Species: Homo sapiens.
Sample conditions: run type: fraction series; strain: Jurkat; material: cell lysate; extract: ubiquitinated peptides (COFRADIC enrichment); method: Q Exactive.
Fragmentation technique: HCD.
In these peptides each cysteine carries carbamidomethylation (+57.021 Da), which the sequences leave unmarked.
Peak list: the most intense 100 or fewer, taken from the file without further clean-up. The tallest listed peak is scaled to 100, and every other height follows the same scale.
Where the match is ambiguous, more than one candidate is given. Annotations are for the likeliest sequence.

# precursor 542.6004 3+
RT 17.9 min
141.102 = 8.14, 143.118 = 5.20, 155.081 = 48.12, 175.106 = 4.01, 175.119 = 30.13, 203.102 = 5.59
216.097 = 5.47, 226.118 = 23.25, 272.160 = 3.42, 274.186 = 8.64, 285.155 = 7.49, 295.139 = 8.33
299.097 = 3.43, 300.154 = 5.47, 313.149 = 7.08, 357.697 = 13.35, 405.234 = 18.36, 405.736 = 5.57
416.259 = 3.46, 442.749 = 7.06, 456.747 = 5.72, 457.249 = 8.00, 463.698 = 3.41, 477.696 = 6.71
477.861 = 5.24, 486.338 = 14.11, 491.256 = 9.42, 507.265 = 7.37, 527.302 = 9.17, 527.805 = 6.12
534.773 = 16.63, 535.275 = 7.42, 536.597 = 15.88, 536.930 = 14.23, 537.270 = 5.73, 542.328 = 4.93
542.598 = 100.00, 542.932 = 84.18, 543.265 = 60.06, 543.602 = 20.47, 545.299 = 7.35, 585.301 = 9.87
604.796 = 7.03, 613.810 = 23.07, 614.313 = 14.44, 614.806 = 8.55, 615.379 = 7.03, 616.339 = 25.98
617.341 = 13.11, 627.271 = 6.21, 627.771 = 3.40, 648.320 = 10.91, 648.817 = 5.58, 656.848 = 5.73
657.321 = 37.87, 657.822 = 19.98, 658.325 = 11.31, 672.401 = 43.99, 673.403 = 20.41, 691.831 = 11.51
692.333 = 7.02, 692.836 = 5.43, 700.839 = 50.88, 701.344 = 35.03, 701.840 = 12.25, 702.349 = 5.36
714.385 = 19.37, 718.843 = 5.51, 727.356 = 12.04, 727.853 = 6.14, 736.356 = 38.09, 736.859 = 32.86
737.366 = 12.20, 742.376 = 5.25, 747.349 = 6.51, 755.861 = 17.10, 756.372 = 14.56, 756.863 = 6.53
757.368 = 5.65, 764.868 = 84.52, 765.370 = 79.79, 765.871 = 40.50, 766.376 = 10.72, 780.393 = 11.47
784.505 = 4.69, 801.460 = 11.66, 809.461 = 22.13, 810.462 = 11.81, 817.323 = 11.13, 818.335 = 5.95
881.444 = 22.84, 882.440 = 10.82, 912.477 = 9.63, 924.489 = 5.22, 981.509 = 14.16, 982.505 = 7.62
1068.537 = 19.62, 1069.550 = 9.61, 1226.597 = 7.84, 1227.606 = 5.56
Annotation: precursor+++ 542.598, y16++ 764.868, precursor+++ 13C 542.932, y16++ 13C 765.370, precursor+++ 13C2 543.265, y14++ 700.839, b2 155.081, y6 672.401, y16++ 13C2 765.871, y15++ 736.356, y13++ 657.321, y14++ 13C 701.344, y15++ 13C 736.859, y1 175.119, b3 226.118, y12++ 613.810, y7 809.461, precursor+++ 13C3 543.602, y6 13C 673.403, y13++ 13C 657.822, y10 1068.537, y7++ 405.234, y16-H2O++ 755.861, y10++ 534.773, precursor-H2O+++ 536.597, y12++ 13C 614.313, precursor-H2O+++ 13C 536.930, y9 981.509, y4 486.338, y14++ 13C2 701.840, y15++ 13C2 737.366, y15-H2O++ 727.356, y7 13C 810.462, y14-H2O++ 691.831, y13++ 13C2 658.325, b10 817.323, y13-H2O++ 648.320, y16++ 13C3 766.376, y11++ 585.301, y9++ 491.256, y2 274.186, b4-H2O 295.139, y12 1226.597, y9 13C 982.505, a4 285.155, y10++ 13C 535.275, b4 313.149, y12-H2O++ 604.796, y5 615.379, y14-H2O++ 13C 692.333, b11++ 477.696, b14++ 627.271, y15-H2O++ 13C 727.853, precursor-H2O+++ 13C2 537.270, y13-H2O++ 13C 648.817, y7++ 13C 405.736, y12 13C 1227.606, int GAS 216.097, int GEL 300.154, y14-H2O++ 13C2 692.836, y8 924.489, b14++ 13C 627.771
Best match: PGASSGTSGDHGELVVR
Reliability: 99%
Mods: none
Precursor error: -0.7 ppm
Share of listed intensity explained: 80%
Cleavages seen: 16 of 16
Protein's organism: Homo sapiens
Measured neutral mass: 1624.779 Da
Order taken from the database: none